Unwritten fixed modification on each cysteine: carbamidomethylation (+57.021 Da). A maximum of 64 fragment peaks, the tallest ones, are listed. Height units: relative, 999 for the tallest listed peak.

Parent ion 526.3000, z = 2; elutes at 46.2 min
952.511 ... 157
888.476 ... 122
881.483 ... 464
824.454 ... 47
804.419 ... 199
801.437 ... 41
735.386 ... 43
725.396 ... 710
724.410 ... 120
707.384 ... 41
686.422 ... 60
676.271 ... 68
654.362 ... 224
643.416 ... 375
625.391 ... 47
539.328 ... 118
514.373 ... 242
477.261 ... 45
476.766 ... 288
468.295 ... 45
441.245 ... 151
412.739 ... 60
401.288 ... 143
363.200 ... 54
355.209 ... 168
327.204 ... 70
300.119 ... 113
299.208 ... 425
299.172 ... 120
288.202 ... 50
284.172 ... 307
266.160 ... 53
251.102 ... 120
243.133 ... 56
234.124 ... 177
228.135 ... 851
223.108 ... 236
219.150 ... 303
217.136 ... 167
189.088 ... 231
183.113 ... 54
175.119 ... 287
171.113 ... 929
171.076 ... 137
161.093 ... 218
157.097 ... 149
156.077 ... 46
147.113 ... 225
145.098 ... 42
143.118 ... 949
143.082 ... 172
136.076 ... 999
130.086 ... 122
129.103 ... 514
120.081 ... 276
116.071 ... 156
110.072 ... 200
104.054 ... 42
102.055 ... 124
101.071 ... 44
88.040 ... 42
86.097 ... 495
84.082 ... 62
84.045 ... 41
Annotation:
m/z 147.113: y1
m/z 284.172: y2
m/z 355.209: y3
m/z 468.295: y4
m/z 539.328: y5
m/z 654.362: y6
m/z 725.396: y7
m/z 363.200: y7^2
m/z 824.454: y8
m/z 412.739: y8^2
m/z 881.483: y9
m/z 441.245: y9^2
m/z 952.511: y10
m/z 476.766: y10^2
m/z 171.113: b2
m/z 228.135: b3
m/z 327.204: b4
m/z 129.103: y1-18
m/z 130.086: y1-17
m/z 266.160: y2-18
m/z 143.118: a2
m/z 299.208: a4
m/z 157.097: int(GV)
m/z 299.172: int(AGVA)
m/z 84.082: imm. K-17
m/z 86.097: imm. L/I
m/z 110.072: imm. H
Sequence: VAGVAN[Deamidated]ALAHK
Match probability: 0.99
Modified residues: deamidation on N6 | Monoisotopic mass: 1050.5822 Da | Backbone bonds with an ion: 10 of 10 | Observed mass: 1050.585 Da | Order not fixed by the main ion series: none

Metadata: This one is from Homo sapiens. Fragmentation = HCD.